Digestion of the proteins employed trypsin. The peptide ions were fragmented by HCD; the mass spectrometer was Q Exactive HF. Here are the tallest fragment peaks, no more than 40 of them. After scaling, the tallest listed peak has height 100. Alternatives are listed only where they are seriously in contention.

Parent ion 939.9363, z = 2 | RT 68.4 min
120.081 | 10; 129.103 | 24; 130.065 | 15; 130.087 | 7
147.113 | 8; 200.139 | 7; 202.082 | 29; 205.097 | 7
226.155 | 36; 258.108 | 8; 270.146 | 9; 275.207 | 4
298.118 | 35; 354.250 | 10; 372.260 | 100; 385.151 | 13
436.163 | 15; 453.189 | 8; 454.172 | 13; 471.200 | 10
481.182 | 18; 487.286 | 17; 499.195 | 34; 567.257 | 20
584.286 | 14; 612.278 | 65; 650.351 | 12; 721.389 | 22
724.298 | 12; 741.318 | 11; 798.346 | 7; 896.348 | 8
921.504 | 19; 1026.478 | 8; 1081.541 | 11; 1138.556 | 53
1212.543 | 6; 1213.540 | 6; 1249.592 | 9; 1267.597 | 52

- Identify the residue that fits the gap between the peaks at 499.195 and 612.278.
  The interval measures 113.083 and matches leucine or isoleucine (L/I), residue mass 113.084.

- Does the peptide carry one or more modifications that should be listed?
  Yes. Reportable: cyclisation to pyroglutamate on the N-terminus and carbamidomethylation on C8.

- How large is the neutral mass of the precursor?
  1877.858 Da, found by subtracting 1.00728 from the m/z and multiplying the difference by 2.

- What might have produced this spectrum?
  (pyro)-QWSNIEGC(cam)SLAYDPKK - very strong

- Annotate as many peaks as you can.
  y3+ (372.260) | b5+ (612.278) | y10+ (1138.556) | y11+ (1267.597) | int. PK (226.155) | b2+ (298.118) | b4+ (499.195) | int. SN (202.082) | y1-H2O+ (129.103) | y6+ (721.389) | y8+ (921.504) | b4-H2O+ (481.182) | y4+ (487.286) | a5+ (584.286) | b3+ (385.151) | y5+ (650.351) | b6-NH3+ (724.298) | y9+ (1081.541) | b6+ (741.318) | a4+ (471.200) | y3-H2O+ (354.250) | y11-H2O+ (1249.592) | y1+ (147.113) | b7+ (798.346) | y1-NH3+ (130.087) | y2+ (275.207)

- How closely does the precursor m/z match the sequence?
  theoretical_mz=939.9382; error=-2.0 ppm.

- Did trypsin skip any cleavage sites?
  Yes, 1: after K15.

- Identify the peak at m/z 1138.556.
  The ion y10+ gives the peak at m/z 1138.556; it corresponds to the last 10 residues (GCSLAYDPKK), charge 1+.

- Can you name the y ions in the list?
  y1, y2, y3, y4, y5, y6, y8, y9, y10 and y11.